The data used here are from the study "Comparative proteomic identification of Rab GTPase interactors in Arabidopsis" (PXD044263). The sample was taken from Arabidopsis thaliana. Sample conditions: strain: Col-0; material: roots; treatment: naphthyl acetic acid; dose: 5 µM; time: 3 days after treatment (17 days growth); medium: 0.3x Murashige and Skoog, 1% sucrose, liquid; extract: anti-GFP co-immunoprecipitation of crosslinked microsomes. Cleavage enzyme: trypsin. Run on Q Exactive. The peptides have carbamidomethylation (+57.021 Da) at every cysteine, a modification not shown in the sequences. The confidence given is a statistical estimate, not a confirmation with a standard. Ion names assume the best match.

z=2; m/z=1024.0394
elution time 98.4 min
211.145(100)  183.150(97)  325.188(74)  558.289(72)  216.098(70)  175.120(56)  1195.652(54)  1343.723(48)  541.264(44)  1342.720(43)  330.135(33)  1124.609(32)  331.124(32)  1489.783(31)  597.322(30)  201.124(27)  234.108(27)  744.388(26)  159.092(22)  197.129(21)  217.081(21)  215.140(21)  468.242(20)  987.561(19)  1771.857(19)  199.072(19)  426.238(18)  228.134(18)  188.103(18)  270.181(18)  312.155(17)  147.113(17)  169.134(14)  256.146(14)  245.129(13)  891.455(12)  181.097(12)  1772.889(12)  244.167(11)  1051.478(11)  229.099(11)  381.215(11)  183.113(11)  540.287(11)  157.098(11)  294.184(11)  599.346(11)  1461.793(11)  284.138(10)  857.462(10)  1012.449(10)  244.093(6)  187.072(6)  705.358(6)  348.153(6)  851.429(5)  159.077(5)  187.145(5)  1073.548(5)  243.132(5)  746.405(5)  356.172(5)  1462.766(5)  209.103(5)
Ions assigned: y2 +TN 234.108, y3 +N 348.153, y5 +PL 558.289, y6 +F 705.358, b2 +GV 157.098, b3 +L 270.181, b6 +SEL 599.346, b7 +F 746.405, b9 +QL 987.561, b10 +H 1124.609, b11 +A 1195.652, b12 +F 1342.720, b13 +F 1489.783, y2-H2O 216.098, y2-NH3 217.081, y3-H2O 330.135, y3-NH3 331.124, y5-H2O 540.287, y5-NH3 541.264, b5-H2O 468.242, a13 1461.793, internal-PLN 325.188, internal-HAF 356.172, internal-PLNT 426.238, b12 13C 1343.723
Putative peptide: GVLSELFQLHAFFPLNTN
Est. probability: 0.99
Calculated mass: 2046.0575 Da
Matched intensity: 50%
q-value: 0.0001
From protein: Acetyl-coenzyme A carboxylase carboxyl transferase subunit beta, chloroplastic (accD, P56765)
Organism: Arabidopsis thaliana
Measured neutral mass: 2046.064 Da
Residues whose order the peaks leave open: G1-V2, S4-L6, Q8-L9, P14-L15, T17-N18